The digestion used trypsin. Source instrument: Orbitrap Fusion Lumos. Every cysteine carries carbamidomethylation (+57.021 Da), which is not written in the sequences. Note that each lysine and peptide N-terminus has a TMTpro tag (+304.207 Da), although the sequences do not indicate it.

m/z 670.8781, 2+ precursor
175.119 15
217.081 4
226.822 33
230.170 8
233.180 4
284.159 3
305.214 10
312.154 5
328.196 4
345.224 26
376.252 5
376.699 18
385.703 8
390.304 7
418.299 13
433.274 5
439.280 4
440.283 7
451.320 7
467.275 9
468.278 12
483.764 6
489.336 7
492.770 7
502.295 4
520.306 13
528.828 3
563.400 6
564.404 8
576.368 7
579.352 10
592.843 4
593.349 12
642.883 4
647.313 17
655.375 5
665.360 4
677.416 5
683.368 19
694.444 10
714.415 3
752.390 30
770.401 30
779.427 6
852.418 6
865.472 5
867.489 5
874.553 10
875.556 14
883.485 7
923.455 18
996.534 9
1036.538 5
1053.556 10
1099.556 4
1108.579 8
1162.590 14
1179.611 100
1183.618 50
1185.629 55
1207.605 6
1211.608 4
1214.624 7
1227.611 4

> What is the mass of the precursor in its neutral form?
M = (m/z − 1.00728) × 2 = 1339.742 Da.

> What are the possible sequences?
{"LASTW[Trp->Kynurenin]EGIR": 0.90}

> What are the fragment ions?
y1 175.119, y3 345.224, y7 852.418, y8 923.455, b1 418.299, b2 489.336, b3 576.368, b4 677.416, b5 867.489, b6 996.534, b7 1053.556, y3-NH3 328.196, y5-NH3 647.313, a1 390.304, tag ion 305.214

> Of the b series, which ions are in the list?
b1, b2, b3, b4, b5, b6 and b7.

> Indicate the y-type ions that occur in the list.
y1, y3, y7 and y8.

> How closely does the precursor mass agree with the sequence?
Referenced to the computed m/z of 670.8783, the error is -0.3 ppm.

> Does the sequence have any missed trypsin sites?
No missed cleavages.